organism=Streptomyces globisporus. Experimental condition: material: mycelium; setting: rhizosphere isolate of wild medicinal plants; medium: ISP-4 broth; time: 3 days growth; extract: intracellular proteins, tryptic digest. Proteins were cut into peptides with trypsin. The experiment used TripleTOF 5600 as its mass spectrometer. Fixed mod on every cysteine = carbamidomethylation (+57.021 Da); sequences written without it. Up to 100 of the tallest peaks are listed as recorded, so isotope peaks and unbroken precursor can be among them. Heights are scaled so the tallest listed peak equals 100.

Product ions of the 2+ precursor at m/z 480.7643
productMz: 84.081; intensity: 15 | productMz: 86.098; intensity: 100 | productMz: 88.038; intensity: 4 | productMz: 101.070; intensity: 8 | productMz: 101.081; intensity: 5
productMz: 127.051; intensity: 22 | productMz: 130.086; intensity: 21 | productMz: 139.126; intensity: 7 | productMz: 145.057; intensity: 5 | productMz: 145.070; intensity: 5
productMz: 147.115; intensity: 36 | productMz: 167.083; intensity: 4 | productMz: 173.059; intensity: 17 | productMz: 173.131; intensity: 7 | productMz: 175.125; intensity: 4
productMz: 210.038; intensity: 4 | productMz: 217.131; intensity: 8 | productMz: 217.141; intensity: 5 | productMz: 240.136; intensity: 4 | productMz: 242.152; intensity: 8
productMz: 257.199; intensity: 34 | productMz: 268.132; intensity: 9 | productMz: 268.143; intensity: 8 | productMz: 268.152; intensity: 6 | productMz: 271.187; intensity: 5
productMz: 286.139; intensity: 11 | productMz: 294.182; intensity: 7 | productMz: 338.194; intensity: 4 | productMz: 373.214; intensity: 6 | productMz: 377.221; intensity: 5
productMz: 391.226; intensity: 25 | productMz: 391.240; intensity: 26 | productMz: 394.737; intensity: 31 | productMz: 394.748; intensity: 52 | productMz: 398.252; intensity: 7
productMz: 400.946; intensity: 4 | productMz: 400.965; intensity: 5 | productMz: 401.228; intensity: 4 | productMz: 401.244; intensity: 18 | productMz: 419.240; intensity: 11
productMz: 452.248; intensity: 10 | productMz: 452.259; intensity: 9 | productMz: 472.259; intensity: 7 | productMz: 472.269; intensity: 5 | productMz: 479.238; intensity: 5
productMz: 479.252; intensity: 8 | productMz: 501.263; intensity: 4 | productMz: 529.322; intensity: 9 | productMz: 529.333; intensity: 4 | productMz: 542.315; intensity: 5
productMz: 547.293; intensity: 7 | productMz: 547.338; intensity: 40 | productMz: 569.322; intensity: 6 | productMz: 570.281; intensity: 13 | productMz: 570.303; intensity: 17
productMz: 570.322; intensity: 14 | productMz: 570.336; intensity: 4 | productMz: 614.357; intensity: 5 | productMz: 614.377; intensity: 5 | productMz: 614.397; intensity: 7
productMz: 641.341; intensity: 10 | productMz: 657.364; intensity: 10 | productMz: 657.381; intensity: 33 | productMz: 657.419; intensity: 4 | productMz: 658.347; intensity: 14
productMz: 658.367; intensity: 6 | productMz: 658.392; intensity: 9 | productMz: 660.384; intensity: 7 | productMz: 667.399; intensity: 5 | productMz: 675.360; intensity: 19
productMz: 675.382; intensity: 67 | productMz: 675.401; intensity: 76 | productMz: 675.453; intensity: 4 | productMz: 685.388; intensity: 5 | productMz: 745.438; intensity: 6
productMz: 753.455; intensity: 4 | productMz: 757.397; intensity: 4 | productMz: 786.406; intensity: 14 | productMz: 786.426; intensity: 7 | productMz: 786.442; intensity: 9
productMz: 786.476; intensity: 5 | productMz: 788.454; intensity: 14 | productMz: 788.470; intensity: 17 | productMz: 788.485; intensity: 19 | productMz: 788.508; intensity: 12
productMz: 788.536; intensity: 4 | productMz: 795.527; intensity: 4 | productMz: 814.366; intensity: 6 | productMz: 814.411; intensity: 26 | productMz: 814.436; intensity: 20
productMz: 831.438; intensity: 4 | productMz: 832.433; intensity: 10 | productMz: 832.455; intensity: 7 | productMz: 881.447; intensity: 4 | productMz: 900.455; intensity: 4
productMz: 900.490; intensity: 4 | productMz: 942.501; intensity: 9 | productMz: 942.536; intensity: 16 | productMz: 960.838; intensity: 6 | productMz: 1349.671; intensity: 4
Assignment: GDIQRPFK [high, 99%]
Theoretical neutral mass: 959.5189 Da
Mass error: -5.0 ppm
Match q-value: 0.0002
Precursor neutral mass: 959.514 Da
Stretches of unproven order: none
Fragment matches:
84.081: imm(K-NH3)
86.098: imm(L/I)
101.070: imm(Q)
130.086: y_1-NH3
147.115: y_1
173.059: b_2
268.132: b_3-H2O
286.139: b_3
294.182: y_2
338.194: y_5 2+
391.240: y_3
394.748: y_6 2+
398.252: internal IQR
452.259: y_7 2+
472.259: parent-NH3 2+
547.338: y_4
570.303: b_5
675.401: y_5
786.426: a_7
788.485: y_6
814.411: b_7